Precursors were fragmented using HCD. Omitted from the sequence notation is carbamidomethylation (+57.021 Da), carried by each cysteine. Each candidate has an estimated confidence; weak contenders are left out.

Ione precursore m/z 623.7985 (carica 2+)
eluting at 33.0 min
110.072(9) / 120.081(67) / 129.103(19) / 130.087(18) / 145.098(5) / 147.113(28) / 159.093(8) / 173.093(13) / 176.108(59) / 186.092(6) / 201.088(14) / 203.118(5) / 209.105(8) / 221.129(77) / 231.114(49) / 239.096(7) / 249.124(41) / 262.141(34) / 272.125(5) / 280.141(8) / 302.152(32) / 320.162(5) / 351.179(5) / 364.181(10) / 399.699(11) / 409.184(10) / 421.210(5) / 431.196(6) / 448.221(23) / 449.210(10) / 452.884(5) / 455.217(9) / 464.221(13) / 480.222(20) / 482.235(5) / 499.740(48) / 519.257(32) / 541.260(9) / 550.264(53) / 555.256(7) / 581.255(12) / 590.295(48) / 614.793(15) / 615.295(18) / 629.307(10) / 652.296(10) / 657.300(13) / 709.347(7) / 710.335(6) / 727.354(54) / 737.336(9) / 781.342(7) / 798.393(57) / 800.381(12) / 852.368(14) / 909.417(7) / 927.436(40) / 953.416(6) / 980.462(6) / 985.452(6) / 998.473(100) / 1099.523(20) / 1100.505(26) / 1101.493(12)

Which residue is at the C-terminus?
Lysine, i.e. K.

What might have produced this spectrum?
{"FTAEAHAAWDK": "secure"}

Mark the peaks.
H immonium at 110.072; F immonium at 120.081; y1-H2O at 129.103; y1-NH3 at 130.087; TA-CO internal at 145.098; y1 at 147.113; W immonium at 159.093; TA internal at 173.093; AE internal at 201.088; AH internal at 209.105; a2 at 221.129; b2-H2O at 231.114; b2 at 249.124; y2 at 262.141; AEA internal at 272.125; AHA internal at 280.141; b3-H2O at 302.152; b3 at 320.162; AHAA internal at 351.179; y6^2+ at 364.181; y7^2+ at 399.699; AEAH internal at 409.184; a4 at 421.210; b4-H2O at 431.196; y3 at 448.221; b4 at 449.210; y8-H2O^2+ at 455.217; y8^2+ at 464.221; y9^2+ at 499.740; y4 at 519.257; y10-H2O^2+ at 541.260; y10^2+ at 550.264; y5 at 590.295; precursor-H2O^2+ at 614.793; precursor-H2O^2+ iso1 at 615.295; a6 at 629.307; b6 at 657.300; y6-H2O at 709.347; b7-H2O at 710.335; y6 at 727.354; y7 at 798.393; y8-H2O at 909.417; y8 at 927.436; y9-H2O at 980.462; b9 at 985.452; y9 at 998.473; y10 at 1099.523